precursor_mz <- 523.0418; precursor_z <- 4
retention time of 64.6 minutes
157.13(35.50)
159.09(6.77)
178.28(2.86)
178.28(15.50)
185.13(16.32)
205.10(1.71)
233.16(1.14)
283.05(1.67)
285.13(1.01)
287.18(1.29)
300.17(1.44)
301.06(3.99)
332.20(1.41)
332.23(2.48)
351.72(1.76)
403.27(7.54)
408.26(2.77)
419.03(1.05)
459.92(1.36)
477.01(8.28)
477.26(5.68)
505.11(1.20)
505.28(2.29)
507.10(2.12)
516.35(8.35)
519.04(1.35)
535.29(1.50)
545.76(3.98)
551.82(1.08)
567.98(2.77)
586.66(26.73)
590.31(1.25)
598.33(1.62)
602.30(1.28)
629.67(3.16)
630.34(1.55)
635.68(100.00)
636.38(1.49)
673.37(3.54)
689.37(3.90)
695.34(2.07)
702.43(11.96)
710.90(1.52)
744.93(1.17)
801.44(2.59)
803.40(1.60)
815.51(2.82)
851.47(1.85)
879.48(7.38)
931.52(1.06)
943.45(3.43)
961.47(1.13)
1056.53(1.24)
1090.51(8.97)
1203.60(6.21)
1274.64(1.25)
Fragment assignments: 157.13 is a2 | 159.09 is immonium W | 185.13 is b2 | 205.10 is internal-FG | 300.17 is internal-IW | 332.20 is b3 | 332.23 is y3 | 351.72 is y6^2+ | 403.27 is y4 | 408.26 is y7^2+ | 477.01 is y17^4+ | 477.26 is y17^4+ isotope | 505.28 is y18^4+ | 516.35 is y5 | 551.82 is y10^2+ | 586.66 is y16^3+ | 635.68 is y17^3+ | 673.37 is y18^3+ | 702.43 is y6 | 801.44 is y14^2+ | 815.51 is y7 | 1274.64 is b12
Proposed peptide: ALFGVDRLDTGEIWIAGKK
Confidence: 99%
Molecular formula: C96H153N25O27; Bonds covered: 10 of 18; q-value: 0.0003; Protein: Ribose import ATP-binding protein RbsA (rbsA, P36947); Protein positions: 296-314; Observed mass: 2088.138 Da; Order taken from the database: G4-V5, D6-D9, T10-E12, G17-K19

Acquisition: Organism of origin: Bacillus subtilis subsp. subtilis str. 168. Sample conditions: strain: 168; material: cells, soluble proteome; treatment: in-cell crosslinking with DSSO; extract: crosslinked peptides enriched by cation exchange and size exclusion chromatography. Proteins were proteolysed with trypsin. Acquisition was done on Orbitrap Fusion Lumos.